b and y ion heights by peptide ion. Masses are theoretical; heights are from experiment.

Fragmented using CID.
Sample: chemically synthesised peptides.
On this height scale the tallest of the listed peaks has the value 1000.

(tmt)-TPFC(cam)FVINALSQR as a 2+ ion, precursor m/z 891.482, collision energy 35
303.178/60 = y2
331.218/210 = b1
390.210/20 = y3
450.767/10 = y8++
503.294/50 = y4
524.301/20 = y9++
574.331/40 = y5
575.339/30 = b3
604.316/20 = y10++
688.374/150 = y6
726.377/90 = y12++
735.370/100 = b4
801.458/140 = y7
882.438/960 = b5
900.526/110 = y8
981.507/120 = b6
1047.595/140 = y9
1094.591/120 = b7
1207.625/180 = y10
1208.634/50 = b8
1279.671/70 = b9
1354.694/40 = y11
1392.755/100 = b10
1451.746/1000 = y12
1479.787/20 = b11
1607.845/50 = b12

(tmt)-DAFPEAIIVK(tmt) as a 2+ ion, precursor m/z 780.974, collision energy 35
345.197/140 = b1
376.276/290 = y1
386.778/10 = y5++
416.234/260 = b2
475.344/210 = y2
563.303/700 = b3
573.360/20 = y8++
588.428/200 = y3
608.879/30 = y9++
660.355/50 = b4
701.512/140 = y4
789.398/100 = b5
860.435/170 = b6
901.592/60 = y6
973.519/240 = b7
998.645/1000 = y7
1086.603/180 = b8
1145.713/150 = y8
1185.672/190 = b9
1216.750/130 = y9

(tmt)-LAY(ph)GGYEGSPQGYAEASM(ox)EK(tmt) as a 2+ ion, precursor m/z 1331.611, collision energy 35
376.276/70 = y1
414.291/90 = b2
505.318/90 = y2
652.354/60 = y3
657.321/230 = b3
714.343/90 = b4
728.353/30 = y11++
739.386/120 = y4
771.364/120 = b5
771.869/40 = y12++
800.380/10 = y13++
810.423/280 = y5
864.901/30 = y14++
934.427/330 = b6
939.465/140 = y6
946.433/300 = y15++
974.943/20 = y16++
1010.503/270 = y7
1063.470/980 = b7
1120.491/280 = b8
1160.488/40 = y19++
1173.566/170 = y8
1207.523/230 = b9
1230.587/440 = y9
1304.576/180 = b10
1358.646/60 = y10
1432.635/320 = b11
1455.699/1000 = y11
1489.656/100 = b12
1542.731/170 = y12
1599.752/510 = y13
1652.719/270 = b13
1723.757/200 = b14
1728.795/140 = y14
1852.799/290 = b15
1891.858/50 = y15
1923.836/240 = b16
1948.880/50 = y16

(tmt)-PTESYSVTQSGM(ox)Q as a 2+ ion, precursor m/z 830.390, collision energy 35
294.112/40 = y2
351.133/50 = y3
428.271/10 = b2
438.165/180 = y4
557.313/60 = b3
566.224/150 = y5
644.345/60 = b4
667.272/850 = y6
766.340/160 = y7
807.409/230 = b5
853.372/120 = y8
894.441/100 = b6
993.509/1000 = b7
1016.435/40 = y9
1094.557/270 = b8
1103.467/50 = y10
1222.615/340 = b9
1309.647/130 = b10
1366.669/60 = b11
1513.704/40 = b12

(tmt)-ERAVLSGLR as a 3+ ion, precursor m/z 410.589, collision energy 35
173.116/20 = y3++
175.119/420 = y1
216.632/20 = y4++
258.161/630 = b2++
273.174/30 = y5++
288.203/30 = y2
293.679/130 = b3++
322.708/10 = y6++
343.213/220 = b4++
345.224/230 = y3
358.227/40 = y7++
359.213/190 = b1
399.755/270 = b5++
432.257/860 = y4
436.277/270 = y8++
443.271/170 = b6++
471.782/980 = b7++
515.314/430 = b2
528.324/1000 = b8++
545.341/600 = y5
586.351/30 = b3
644.409/170 = y6
685.419/80 = b4
715.446/180 = y7
798.503/10 = b5
942.557/130 = b7

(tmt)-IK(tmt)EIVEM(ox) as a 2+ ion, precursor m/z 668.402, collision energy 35
471.823/80 = b4++
507.248/10 = y4
521.357/60 = b5++
585.879/130 = b6++
636.291/1000 = y5
942.639/30 = b4
1041.707/20 = b5

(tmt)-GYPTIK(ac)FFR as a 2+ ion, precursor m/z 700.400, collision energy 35
287.192/250 = b1
322.187/20 = y2
376.726/40 = y5++
450.255/440 = b2
466.276/60 = b6++
469.256/70 = y3
475.777/20 = y7++
539.810/10 = b7++
547.308/20 = b3
557.308/20 = y8++
639.361/90 = y4
648.355/130 = b4
752.445/50 = y5
761.440/230 = b5
853.493/50 = y6
931.545/380 = b6
950.546/1000 = y7
1078.613/200 = b7
1113.609/120 = y8
1225.682/130 = b8

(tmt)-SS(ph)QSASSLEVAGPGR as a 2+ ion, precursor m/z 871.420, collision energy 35
317.202/120 = b1
329.193/170 = y3
343.185/40 = y7++
386.215/780 = y4
399.727/80 = y8++
443.243/110 = y9++
457.252/400 = y5
484.201/210 = b2
522.278/50 = y11++
556.320/860 = y6
565.794/120 = y12++
612.259/180 = b3
629.823/250 = y13++
685.363/360 = y7
699.291/410 = b4
713.322/170 = y14++
770.328/270 = b5
798.447/850 = y8
857.360/550 = b6
885.479/390 = y9
944.392/100 = b7
972.511/830 = y10
1043.548/670 = y11
1057.476/140 = b8
1130.580/710 = y12
1186.519/400 = b9
1258.639/1000 = y13
1285.587/470 = b10
1356.625/290 = b11
1413.646/110 = b12
1425.637/110 = y14
1510.699/20 = b13
1567.720/220 = b14

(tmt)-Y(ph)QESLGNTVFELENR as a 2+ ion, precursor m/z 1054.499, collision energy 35
418.204/110 = y3
453.738/10 = y7++
473.200/370 = b1
531.289/430 = y4
561.283/20 = y9++
589.794/10 = y10++
601.258/210 = b2
646.336/10 = y11++
660.331/260 = y5
689.852/50 = y12++
730.301/540 = b3
754.373/30 = y13++
807.400/1000 = y6
817.333/260 = b4
818.402/70 = y14++
906.468/350 = y7
930.417/450 = b5
987.439/380 = b6
1007.516/580 = y8
1101.482/400 = b7
1121.559/220 = y9
1178.580/880 = y10
1202.529/80 = b8
1291.664/290 = y11
1301.598/170 = b9
1378.696/640 = y12
1448.666/340 = b10
1507.739/150 = y13
1577.709/400 = b11
1635.797/110 = y14
1690.793/220 = b12
1819.835/240 = b13
1933.878/220 = b14

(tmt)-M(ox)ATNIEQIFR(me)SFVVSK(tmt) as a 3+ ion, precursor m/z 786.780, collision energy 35
331.226/50 = y4++
376.276/200 = y1
377.206/120 = b1
448.243/50 = b2
463.308/370 = y2
533.335/40 = y7++
549.290/60 = b3
562.376/460 = y3
606.869/110 = y8++
661.445/320 = y4
663.333/210 = b4
727.440/570 = y10++
732.398/220 = b10++
775.914/230 = b11++
776.417/170 = b5
791.961/160 = y11++
808.513/330 = y5
848.503/130 = y12++
849.448/230 = b12++
895.545/590 = y6
898.982/120 = b13++
905.460/720 = b6
948.516/200 = b14++
956.049/200 = y14++
992.032/1000 = b15++
1033.519/530 = b7
1065.662/260 = y7
1146.603/90 = b8
1212.730/40 = y8
1293.671/50 = b9
1453.873/10 = y10

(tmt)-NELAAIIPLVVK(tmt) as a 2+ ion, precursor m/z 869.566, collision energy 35
344.213/50 = b1
376.276/190 = y1
473.256/200 = b2
475.344/150 = y2
574.413/120 = y3
586.340/220 = b3
657.377/260 = b4
687.497/20 = y4
697.963/20 = y11++
728.414/460 = b5
784.549/1000 = y5
841.498/650 = b6
897.633/370 = y6
954.582/720 = b7
1010.718/180 = y7
1051.635/10 = b8
1081.755/180 = y8
1152.792/140 = y9
1164.719/40 = b9
1263.787/30 = b10
1265.876/80 = y10
1362.856/30 = b11
1394.918/20 = y11

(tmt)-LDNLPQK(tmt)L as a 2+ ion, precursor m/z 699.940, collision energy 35
343.254/510 = b1
458.281/720 = b2
471.303/20 = y6++
489.360/160 = y2
528.816/40 = y7++
572.324/430 = b3
617.418/50 = y3
634.392/470 = b7++
685.408/540 = b4
714.471/1000 = y4
782.461/30 = b5
827.555/170 = y5
910.520/80 = b6
941.598/570 = y6
1056.625/210 = y7

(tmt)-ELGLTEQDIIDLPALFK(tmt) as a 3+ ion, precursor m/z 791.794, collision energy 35
359.213/30 = b1
376.276/260 = y1
402.763/210 = y5++
459.305/40 = y6++
472.297/30 = b2
523.344/520 = y2
573.360/50 = y8++
629.902/10 = y9++
636.428/120 = y3
642.402/170 = b4
687.416/20 = y10++
707.465/60 = y4
743.450/80 = b5
751.445/30 = y11++
804.518/1000 = y5
815.966/40 = y12++
872.493/60 = b6
917.602/70 = y6
1000.551/240 = b7
1032.629/110 = y7
1115.578/90 = b8
1145.713/50 = y8
1228.662/80 = b9
1341.746/50 = b10
1456.773/70 = b11
1569.857/150 = b12